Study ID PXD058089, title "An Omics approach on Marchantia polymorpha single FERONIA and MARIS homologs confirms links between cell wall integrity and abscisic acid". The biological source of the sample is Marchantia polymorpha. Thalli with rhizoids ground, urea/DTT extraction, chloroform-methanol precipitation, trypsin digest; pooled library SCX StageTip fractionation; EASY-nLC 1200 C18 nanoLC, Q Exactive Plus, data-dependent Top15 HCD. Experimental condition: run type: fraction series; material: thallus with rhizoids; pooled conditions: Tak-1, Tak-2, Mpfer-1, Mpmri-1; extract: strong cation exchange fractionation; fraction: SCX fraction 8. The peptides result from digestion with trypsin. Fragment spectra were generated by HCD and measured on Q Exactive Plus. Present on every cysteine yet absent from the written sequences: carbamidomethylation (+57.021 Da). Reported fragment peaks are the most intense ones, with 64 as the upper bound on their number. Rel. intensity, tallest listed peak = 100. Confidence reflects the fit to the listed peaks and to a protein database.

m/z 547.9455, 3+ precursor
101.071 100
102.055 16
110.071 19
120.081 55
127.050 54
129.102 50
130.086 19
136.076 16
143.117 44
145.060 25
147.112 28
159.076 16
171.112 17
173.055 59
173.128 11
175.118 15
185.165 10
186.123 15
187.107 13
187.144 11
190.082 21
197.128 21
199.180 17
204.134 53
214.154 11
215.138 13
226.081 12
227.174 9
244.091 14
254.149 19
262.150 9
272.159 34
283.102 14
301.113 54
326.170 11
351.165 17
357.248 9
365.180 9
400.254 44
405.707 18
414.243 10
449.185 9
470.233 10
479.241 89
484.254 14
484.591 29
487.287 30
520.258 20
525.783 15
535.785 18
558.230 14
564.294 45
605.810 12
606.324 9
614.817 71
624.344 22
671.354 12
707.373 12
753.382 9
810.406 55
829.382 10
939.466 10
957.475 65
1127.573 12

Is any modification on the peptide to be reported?
Negative.

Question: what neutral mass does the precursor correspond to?
A neutral mass of 1640.815 Da follows from (m/z − 1.00728) × 3.

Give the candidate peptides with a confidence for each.
* GDQLTGIFGEHSPVGK | 99%

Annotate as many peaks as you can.
101.071 [imm. Q], 102.055 [imm. E], 110.071 [imm. H], 120.081 [imm. F], 129.102 [y1-H2O], 130.086 [y1-NH3], 143.117 [int(GI-CO)], 145.060 [a2], 147.112 [y1], 159.076 [int(TG)], 171.112 [int(GI)], 173.055 [b2], 186.123 [y2-H2O], 187.107 [y2-NH3], 187.144 [int(LT-CO)], 197.128 [int(PV)], 204.134 [y2], 215.138 [int(LT)], 244.091 [int(DQ)], 254.149 [int(PVG)], 272.159 [int(LTG)], 283.102 [b3-H2O], 301.113 [b3], 400.254 [y4], 405.707 [y8++], 470.233 [y9-H2O++], 479.241 [y9++], 487.287 [y5], 535.785 [y10++], 564.294 [y11++], 605.810 [y12-H2O++], 614.817 [y12++], 624.344 [y6], 671.354 [y13++], 753.382 [y7], 810.406 [y8], 939.466 [y9-H2O], 957.475 [y9], 1127.573 [y11]

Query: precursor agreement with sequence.
Calculation gives m/z 547.9459, hence an error of -0.7 ppm.

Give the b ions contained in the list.
b2 and b3.

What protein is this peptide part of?
Uncharacterized protein (AXG93_3556s1030, A0A176WJB8), residues 765 to 780.

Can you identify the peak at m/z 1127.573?
Ion y11 is the peak at m/z 1127.573: the last 11 residues (GIFGEHSPVGK), charge 1+.